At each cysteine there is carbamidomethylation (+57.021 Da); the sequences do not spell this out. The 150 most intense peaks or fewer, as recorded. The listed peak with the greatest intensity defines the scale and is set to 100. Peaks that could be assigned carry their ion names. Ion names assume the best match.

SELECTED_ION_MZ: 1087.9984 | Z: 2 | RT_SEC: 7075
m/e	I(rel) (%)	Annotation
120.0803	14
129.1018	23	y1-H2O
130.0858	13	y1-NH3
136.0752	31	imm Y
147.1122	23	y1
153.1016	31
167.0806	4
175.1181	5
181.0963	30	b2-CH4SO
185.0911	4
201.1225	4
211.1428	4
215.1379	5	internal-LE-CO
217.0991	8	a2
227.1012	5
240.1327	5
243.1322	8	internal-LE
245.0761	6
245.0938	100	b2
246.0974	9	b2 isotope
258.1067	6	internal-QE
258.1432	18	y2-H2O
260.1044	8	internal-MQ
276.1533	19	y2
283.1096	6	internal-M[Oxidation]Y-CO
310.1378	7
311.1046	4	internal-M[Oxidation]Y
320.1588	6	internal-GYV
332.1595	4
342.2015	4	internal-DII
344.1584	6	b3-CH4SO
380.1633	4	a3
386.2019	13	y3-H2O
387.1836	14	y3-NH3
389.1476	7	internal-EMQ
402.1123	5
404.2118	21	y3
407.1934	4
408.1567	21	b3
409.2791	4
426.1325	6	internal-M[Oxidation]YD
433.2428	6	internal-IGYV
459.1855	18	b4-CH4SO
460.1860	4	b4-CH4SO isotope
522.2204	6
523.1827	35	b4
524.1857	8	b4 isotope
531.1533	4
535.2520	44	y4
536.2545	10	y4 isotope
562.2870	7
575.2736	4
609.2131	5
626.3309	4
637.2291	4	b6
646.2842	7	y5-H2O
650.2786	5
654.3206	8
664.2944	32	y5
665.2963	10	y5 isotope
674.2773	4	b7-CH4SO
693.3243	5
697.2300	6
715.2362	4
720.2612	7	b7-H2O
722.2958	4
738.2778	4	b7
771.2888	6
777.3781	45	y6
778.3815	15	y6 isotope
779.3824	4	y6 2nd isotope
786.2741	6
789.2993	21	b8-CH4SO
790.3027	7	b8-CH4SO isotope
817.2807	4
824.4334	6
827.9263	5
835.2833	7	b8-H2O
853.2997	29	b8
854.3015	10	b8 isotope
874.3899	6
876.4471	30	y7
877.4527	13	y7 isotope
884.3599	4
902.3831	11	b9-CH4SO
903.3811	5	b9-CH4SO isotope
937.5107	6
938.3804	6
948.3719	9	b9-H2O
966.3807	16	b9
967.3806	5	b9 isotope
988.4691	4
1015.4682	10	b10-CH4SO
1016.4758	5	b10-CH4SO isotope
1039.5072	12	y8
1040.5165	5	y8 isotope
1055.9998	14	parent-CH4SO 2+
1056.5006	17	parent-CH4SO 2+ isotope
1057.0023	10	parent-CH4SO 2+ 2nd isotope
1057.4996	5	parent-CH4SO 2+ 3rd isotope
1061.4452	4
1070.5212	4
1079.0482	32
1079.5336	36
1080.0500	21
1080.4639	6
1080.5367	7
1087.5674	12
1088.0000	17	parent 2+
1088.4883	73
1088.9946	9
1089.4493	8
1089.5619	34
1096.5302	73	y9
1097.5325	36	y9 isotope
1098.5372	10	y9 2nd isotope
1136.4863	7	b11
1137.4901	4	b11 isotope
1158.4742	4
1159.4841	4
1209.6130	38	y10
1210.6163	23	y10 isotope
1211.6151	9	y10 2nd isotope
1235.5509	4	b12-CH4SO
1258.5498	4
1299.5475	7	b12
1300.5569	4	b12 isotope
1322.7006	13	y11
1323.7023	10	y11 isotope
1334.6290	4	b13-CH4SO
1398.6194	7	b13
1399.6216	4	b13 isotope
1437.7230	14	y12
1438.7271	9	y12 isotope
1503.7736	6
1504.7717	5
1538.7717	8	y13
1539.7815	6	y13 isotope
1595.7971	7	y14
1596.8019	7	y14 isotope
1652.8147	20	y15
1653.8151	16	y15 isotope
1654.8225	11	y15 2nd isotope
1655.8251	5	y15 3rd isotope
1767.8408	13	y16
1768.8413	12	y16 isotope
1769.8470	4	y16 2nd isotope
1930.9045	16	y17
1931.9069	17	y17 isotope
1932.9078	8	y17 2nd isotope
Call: PM[Oxidation]YDGGTDIIGYVLEMQEK
Estimated confidence: likely, 65%
Alternatives: P[Oxidation]MYDGGTDIIGYVLEMQEK - unlikely, 30%
Same sequence; the site is what is uncertain.
From protein: Titin (Ttn, A2ASS6) | Species: Mus musculus | Precursor neutral mass: 2173.982 Da

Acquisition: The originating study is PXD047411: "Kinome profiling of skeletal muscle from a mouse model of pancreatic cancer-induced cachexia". Taxonomy: Mus musculus. Recorded for this sample: strain: C57BL/6J; material: quadriceps muscle; extract: multiplexed kinase inhibitor bead enrichment. Proteins were proteolysed with trypsin. Spectra from Q Exactive HF, fragmentation method HCD.